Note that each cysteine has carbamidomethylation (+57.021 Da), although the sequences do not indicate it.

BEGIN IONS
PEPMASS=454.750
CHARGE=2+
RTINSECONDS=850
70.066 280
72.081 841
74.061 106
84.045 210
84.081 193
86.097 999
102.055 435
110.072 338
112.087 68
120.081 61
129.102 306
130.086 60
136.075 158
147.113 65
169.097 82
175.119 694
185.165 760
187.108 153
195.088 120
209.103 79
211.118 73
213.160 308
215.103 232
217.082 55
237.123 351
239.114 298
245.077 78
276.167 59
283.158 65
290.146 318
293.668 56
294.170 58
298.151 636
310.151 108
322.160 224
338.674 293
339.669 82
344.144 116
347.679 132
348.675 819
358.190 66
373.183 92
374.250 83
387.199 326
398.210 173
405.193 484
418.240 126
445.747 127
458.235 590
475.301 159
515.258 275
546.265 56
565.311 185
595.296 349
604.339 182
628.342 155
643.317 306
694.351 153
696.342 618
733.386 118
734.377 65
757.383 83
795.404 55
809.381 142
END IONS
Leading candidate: LVTHAPDR
Probability correct: 99%
Modified residues: none | Chemical formula: C39H65N13O12 | Bond coverage: 7 of 7 | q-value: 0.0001 | Precursor neutral mass: 907.485 Da
Peak assignments: {"immonium P": 70.066, "immonium V": 72.081, "immonium T": 74.061, "immonium L/I": 86.097, "immonium H": 110.072, "immonium R-NH3": 112.087, "internal-AP": 169.097, "y(1)": 175.119, "a(2)": 185.165, "internal-HA": 209.103, "internal-TH-CO": 211.118, "b(2)": 213.160, "internal-TH": 239.114, "y(2)": 290.146, "y(5)^2+": 298.151, "internal-THA": 310.151, "y(6)-H2O^2+": 339.669, "y(6)^2+": 348.675, "y(3)": 387.199, "y(7)^2+": 398.210, "prec-H2O^2+": 445.747, "y(4)": 458.235, "y(5)": 595.296, "y(6)": 696.342, "b(7)": 734.377, "y(7)": 795.404}

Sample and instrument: The sample was sourced from Methylocystis hydrogenophila. Conditions of this sample: strain: SC2; material: cells. The digestion used trypsin. Analysis was carried out on Q Exactive.